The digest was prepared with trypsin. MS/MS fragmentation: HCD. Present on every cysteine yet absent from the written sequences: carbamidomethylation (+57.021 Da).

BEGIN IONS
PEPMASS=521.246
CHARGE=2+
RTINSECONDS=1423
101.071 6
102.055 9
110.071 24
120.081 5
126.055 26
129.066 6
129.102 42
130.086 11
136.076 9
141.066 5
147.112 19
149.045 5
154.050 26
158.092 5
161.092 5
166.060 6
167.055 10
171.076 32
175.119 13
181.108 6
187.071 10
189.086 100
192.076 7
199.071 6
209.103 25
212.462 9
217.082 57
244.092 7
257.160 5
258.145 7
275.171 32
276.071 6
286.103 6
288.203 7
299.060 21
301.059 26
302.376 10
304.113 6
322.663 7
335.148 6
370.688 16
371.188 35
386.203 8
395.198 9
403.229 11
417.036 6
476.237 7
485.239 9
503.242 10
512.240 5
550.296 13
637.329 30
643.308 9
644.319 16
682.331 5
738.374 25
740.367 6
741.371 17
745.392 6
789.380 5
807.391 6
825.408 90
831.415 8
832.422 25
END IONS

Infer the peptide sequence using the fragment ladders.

Precursor at m/z 521.246 and 2+, hence neutral mass 1040.477 Da.

The y ions, taken from the C-terminus, build up from water plus a proton (19.018):
y1 147.112: +128.094 = K
y ion 275.171: +128.059 = a gap that may be Q, or A + G (this step gives no order)
y ion 403.229: +128.058 = Q
y ion 550.296: +147.067 = F
y ion 637.329: +87.033 = S
y ion 738.374: +101.045 = T
y ion 825.408: +87.034 = S
Beyond the last y ion, up to the whole peptide (MH+): 216.08 = a gap that may be D + T, or E + S (this step gives no order)

Series: b; read from: N-terminus; start: a proton (1.007):
b2 217.082: +216.075 = a gap that may be D + T, or E + S (this step gives no order)
b3 304.113: +87.031 = S

These singly charged ions give only part of the sequence: <216.075>STSFQ<128.059>K.

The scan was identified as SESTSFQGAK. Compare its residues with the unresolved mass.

- SE: calculated 216.075, observed 216.075
- GA: calculated 128.059, observed 128.059
The peptide's calculated mass is 1040.477 Da.

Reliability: high, 99%
Labelled peaks: immonium Q (101.071) | immonium E (102.055) | immonium F (120.081) | internal-GA (129.066) | y1-H2O (129.102) | y1-NH3 (130.086) | y1 (147.112) | a2 (189.086) | b2-H2O (199.071) | b2 (217.082) | y3-H2O (257.160) | y3-NH3 (258.145) | y3 (275.171) | b3-H2O (286.103) | b3 (304.113) | y4-NH3 (386.203) | y4 (403.229) | precursor-H2O++ (512.240) | y5 (550.296) | y6 (637.329) | y7 (738.374) | y8-H2O (807.391) | y8 (825.408)